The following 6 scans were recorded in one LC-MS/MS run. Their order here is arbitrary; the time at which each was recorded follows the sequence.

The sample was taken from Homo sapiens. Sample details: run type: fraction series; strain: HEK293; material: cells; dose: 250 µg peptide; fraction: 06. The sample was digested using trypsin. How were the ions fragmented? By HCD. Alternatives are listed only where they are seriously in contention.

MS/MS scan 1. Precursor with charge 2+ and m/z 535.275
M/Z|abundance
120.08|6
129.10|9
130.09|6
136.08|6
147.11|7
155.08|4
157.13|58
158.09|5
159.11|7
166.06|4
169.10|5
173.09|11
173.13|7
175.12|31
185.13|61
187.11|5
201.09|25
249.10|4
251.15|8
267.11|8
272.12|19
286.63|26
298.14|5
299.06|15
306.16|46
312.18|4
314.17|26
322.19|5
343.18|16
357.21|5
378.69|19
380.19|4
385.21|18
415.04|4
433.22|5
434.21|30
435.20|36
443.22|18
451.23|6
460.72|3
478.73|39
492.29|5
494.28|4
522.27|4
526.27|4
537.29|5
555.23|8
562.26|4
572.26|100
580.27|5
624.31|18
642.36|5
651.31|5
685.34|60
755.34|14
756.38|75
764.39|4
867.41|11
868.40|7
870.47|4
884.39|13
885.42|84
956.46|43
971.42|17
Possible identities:
1. LAQ(+0.98)ALHEMR	99%
Peak assignments:
- 157.13: a2
- 158.09: y1-NH3
- 173.09: internal AQ(+0.98)-CO
- 175.12: y1
- 185.13: b2
- 201.09: internal AQ(+0.98)
- 249.10: internal HE-H2O
- 251.15: internal LH
- 267.11: internal HE
- 272.12: internal AQ(+0.98)A
- 286.63: y4^2
- 306.16: y2
- 314.17: b3
- 322.19: internal ALH
- 343.18: y5^2
- 357.21: a4
- 378.69: y6^2
- 380.19: internal LHE
- 385.21: b4
- 434.21: y7-H2O^2
- 435.20: y3
- 443.22: y7^2
- 451.23: internal Q(+0.98)ALH
- 478.73: y8^2
- 526.27: parent-H2O^2
- 555.23: y4-NH3
- 572.26: y4
- 685.34: y5
- 756.38: y6
- 764.39: b7
- 867.41: y7-H2O
- 868.40: y7-NH3
- 885.42: y7
- 956.46: y8
Eluted at 51.5 min

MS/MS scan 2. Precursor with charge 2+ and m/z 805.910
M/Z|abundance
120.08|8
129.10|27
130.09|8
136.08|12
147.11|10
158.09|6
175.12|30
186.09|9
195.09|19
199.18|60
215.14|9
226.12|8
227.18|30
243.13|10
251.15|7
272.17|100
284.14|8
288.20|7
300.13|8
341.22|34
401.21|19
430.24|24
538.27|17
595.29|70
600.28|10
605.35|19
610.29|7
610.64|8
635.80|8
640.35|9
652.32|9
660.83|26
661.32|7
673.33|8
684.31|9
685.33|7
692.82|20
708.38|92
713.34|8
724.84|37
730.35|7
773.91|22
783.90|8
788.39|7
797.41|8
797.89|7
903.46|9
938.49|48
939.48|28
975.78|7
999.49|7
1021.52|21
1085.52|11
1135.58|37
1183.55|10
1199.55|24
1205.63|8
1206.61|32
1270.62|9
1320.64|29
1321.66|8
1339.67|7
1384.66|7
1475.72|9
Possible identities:
1. LINANM(+15.99)MVLGHEPR	99%
Peak assignments:
- 158.09: y1-NH3
- 175.12: y1
- 186.09: internal NA
- 195.09: internal GH
- 199.18: a2
- 227.18: b2
- 272.17: y2
- 300.13: internal NAN
- 341.22: b3
- 401.21: y3
- 538.27: y4
- 595.29: y5
- 600.28: y10^2
- 635.80: y11^2
- 660.83: y12-CH4SO^2
- 661.32: b12-H2O^2
- 673.33: b6
- 684.31: y12-NH3^2
- 692.82: y12^2
- 708.38: y6
- 773.91: parent-CH4SO^2
- 797.41: parent-NH3^2
- 938.49: y8
- 999.49: b9-NH3
- 1021.52: y9-CH4SO
- 1085.52: y9
- 1199.55: y10
- 1206.61: y11-CH4SO
- 1270.62: y11
- 1320.64: y12-CH4SO
- 1384.66: y12
Eluted at 86.2 min

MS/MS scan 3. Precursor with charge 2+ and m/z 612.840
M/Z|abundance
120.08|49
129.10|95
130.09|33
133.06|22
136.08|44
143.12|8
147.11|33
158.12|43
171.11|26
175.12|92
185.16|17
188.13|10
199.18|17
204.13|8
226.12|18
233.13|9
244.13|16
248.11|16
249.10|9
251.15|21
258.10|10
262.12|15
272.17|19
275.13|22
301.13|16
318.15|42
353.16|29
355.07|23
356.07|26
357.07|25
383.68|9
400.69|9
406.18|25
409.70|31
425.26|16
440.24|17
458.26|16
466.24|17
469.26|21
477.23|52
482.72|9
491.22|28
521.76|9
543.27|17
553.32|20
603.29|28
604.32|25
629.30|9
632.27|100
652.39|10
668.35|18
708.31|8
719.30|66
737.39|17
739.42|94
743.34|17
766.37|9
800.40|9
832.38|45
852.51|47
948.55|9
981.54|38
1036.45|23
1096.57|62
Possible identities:
1. KDEISVQHIR	90%
Peak assignments:
- 175.12: y1
- 226.12: b2-H2O
- 244.13: b2
- 425.26: y3
- 553.32: y4
- 604.32: parent-NH3^2
- 652.39: y5
- 739.42: y6
- 852.51: y7
- 981.54: y8
- 1096.57: y9
Eluted at 41.7 min

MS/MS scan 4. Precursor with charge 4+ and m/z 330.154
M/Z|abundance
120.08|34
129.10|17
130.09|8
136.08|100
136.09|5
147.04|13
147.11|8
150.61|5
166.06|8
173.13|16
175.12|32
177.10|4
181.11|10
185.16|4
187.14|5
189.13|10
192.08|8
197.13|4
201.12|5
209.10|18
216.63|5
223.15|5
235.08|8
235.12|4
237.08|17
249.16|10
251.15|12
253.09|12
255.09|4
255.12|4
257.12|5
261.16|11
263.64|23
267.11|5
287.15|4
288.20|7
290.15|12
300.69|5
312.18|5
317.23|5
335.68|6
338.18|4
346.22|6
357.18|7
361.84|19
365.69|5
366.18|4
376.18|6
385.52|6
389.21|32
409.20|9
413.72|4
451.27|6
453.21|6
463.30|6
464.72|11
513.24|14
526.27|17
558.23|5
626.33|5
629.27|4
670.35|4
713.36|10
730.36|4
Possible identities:
1. YAHQ(+0.98)SGFHVDR	95%
Peak assignments:
- 120.08: Imm-F
- 136.08: Imm-Y
- 175.12: y1
- 181.11: internal AH-CO
- 209.10: internal AH
- 263.64: y4^2
- 267.11: internal HQ(+0.98)
- 290.15: y2
- 361.84: y9^3
- 365.69: y6^2
- 385.52: y10^3
- 389.21: y3
- 409.20: y7^2
- 464.72: y8-H2O^2
- 526.27: y4
- 730.36: y6
Eluted at 39.7 min

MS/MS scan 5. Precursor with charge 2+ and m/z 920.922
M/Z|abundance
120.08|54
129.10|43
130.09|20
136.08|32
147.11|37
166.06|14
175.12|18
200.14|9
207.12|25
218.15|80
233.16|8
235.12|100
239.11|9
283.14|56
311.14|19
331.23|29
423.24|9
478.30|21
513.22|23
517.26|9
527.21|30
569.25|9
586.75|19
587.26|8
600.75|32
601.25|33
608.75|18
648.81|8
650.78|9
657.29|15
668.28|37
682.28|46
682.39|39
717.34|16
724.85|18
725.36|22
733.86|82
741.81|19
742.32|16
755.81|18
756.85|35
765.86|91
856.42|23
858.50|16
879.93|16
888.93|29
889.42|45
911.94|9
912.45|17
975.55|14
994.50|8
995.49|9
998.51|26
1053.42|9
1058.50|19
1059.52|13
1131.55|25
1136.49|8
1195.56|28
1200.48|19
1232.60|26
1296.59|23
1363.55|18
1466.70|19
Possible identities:
1. FYPHTHNM(+15.99)DGFFIAK	99%
Peak assignments:
- 120.08: Imm-F
- 129.10: y1-H2O
- 130.09: y1-NH3
- 136.08: Imm-Y
- 147.11: y1
- 200.14: y2-H2O
- 207.12: internal PH-CO
- 218.15: y2
- 235.12: internal PH
- 239.11: internal HT
- 283.14: a2
- 311.14: b2
- 331.23: y3
- 478.30: y4
- 608.75: b10^2
- 648.81: y11^2
- 682.28: b11^2
- 682.39: y6
- 717.34: y12^2
- 733.86: y13-CH4SO^2
- 755.81: b12^2
- 756.85: y13-H2O^2
- 765.86: y13^2
- 888.93: parent-CH4SO^2
- 994.50: y9-CH4SO
- 1058.50: y9
- 1131.55: y10-CH4SO
- 1195.56: y10
- 1232.60: y11-CH4SO
- 1296.59: y11
- 1363.55: b11
Eluted at 84.0 min

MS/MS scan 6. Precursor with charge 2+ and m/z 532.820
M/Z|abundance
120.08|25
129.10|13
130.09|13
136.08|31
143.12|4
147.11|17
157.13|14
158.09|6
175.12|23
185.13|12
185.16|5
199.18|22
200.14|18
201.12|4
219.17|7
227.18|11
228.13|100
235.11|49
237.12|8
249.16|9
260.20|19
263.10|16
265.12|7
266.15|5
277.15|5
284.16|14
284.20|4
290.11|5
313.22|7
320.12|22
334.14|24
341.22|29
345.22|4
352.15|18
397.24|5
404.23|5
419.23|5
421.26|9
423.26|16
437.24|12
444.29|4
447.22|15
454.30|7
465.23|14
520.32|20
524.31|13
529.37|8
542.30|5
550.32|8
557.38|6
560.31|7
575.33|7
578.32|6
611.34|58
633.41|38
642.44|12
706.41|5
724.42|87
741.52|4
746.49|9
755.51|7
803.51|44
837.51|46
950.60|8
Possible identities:
1. (+43.01)-ALLLSTYIK	99%
Peak assignments:
- 129.10: y1-H2O
- 130.09: y1-NH3
- 136.08: Imm-Y
- 147.11: y1
- 199.18: internal LL-CO
- 200.14: a2
- 201.12: internal LS
- 227.18: internal LL
- 228.13: b2
- 237.12: internal TY-CO
- 249.16: internal YI-CO
- 260.20: y2
- 265.12: internal TY
- 277.15: internal YI
- 313.22: a3
- 334.14: internal STY-H2O
- 341.22: b3
- 352.15: internal STY
- 423.26: y3
- 454.30: b4
- 465.23: internal LSTY
- 524.31: y4
- 611.34: y5
- 706.41: y6-H2O
- 724.42: y6
- 837.51: y7
Eluted at 192.1 min